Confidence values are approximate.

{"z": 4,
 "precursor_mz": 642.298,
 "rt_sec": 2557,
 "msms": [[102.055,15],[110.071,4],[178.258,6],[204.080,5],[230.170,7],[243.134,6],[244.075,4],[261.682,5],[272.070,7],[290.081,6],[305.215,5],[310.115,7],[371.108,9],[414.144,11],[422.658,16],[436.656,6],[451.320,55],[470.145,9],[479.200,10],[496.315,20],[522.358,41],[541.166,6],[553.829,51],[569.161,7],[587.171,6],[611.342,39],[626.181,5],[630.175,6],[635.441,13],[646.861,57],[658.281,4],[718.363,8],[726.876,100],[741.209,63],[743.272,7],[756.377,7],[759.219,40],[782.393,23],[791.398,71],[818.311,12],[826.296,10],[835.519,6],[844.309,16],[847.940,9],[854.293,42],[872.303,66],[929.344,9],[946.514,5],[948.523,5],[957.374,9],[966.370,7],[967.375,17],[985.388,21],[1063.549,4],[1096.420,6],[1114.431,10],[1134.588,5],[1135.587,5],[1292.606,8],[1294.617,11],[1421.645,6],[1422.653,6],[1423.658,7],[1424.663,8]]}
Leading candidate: EC(cam)C(cam)HGDLLEC(cam)ADDRAELAK(tmtpro) - secure, 99%
Molecular formula: C97[13C]7H169N29[15N]2O38S3 | Calculated mass: 2565.1582 Da | Protein: Albumin (Alb, P07724) | Taxon: Mus musculus | Measured neutral mass: 2565.163 Da
Fragment annotation:
451.320	y1 +K(tmtpro)
522.358	y2 +A
261.682	y2^2
635.441	y3 +L
835.519	y5 +AE
496.315	y6^2 +R
553.829	y7^2 +D
611.342	y8^2 +D
646.861	y9^2 +A
726.876	y10^2 +C(cam)
791.398	y11^2 +E
847.940	y12^2 +L
290.081	b2 +EC(cam)
587.171	b4 +C(cam)H
759.219	b6 +GD
872.303	b7 +L
436.656	b7^2
985.388	b8 +L
1114.431	b9 +E
966.370	b16^2
718.363	y10-NH3^2
782.393	y11-H2O^2
272.070	b2-H2O
569.161	b4-H2O
626.181	b5-H2O
741.209	b6-H2O
371.108	b6-H2O^2
854.293	b7-H2O
967.375	b8-H2O
1096.420	b9-H2O
957.374	b16-H2O^2
102.055	a1
844.309	a7
243.134	int. LE
310.115	int. HGD
470.145	int. C(cam)HGD
110.071	Imm-H
305.215	intact tag

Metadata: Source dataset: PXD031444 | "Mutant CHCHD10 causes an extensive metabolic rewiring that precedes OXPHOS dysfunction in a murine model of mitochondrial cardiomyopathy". The specimen is from Mus musculus. Conditions of this sample: material: heart. Enzyme used for proteolysis: trypsin. These are HCD spectra acquired on Orbitrap Fusion Lumos.